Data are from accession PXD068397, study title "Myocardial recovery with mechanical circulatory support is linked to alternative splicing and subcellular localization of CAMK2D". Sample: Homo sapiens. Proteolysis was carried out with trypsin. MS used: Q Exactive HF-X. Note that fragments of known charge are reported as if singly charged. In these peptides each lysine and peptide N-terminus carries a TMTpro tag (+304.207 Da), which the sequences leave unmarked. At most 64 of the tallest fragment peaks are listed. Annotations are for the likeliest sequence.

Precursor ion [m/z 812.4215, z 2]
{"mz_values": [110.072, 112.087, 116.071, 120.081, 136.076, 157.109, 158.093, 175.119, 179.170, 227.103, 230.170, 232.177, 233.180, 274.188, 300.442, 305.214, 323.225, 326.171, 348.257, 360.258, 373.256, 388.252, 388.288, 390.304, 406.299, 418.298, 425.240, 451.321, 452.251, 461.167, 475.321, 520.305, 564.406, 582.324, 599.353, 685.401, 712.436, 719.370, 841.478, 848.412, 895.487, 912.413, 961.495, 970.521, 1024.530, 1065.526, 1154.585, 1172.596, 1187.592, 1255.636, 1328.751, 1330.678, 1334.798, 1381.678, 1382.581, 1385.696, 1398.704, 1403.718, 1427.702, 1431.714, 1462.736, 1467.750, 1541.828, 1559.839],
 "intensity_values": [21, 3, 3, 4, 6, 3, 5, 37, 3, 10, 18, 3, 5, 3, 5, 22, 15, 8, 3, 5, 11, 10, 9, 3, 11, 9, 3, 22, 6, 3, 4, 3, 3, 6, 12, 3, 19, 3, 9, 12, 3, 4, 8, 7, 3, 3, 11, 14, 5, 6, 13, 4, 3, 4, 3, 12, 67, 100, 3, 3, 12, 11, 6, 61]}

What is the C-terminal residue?
The residue is arginine (R).

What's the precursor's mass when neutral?
First m/z − 1.00728, then × 2: 1622.828 Da.

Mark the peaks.
175.119 is y1, 274.188 is y2, 373.256 is y3, 599.353 is y5, 712.436 is y6, 841.478 is y7, 970.521 is y8, 1172.596 is y9, 452.251 is b1, 912.413 is b4, 157.109 is y1-H2O, 158.093 is y1-NH3, 582.324 is y5-NH3, 1154.585 is y9-H2O, 719.370 is b3-CH4SO, 848.412 is b4-CH4SO, 961.495 is b5-CH4SO, 1187.592 is b7-CH4SO, 1431.714 is b9-H2O, 326.171 is internal PEV, 425.240 is internal PEVV, 461.167 is internal W(ox)EE, 112.087 is R-NH3 immonium, 305.214 is tag ion

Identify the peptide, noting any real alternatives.
M(ox)W(ox)EELPEVVR (90%)

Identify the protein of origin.
D-beta-hydroxybutyrate dehydrogenase, mitochondrial (BDH1, Q02338), residues 260 to 269.

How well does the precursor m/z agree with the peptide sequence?
Since the calculated m/z is 812.4222, the error works out to -0.9 ppm.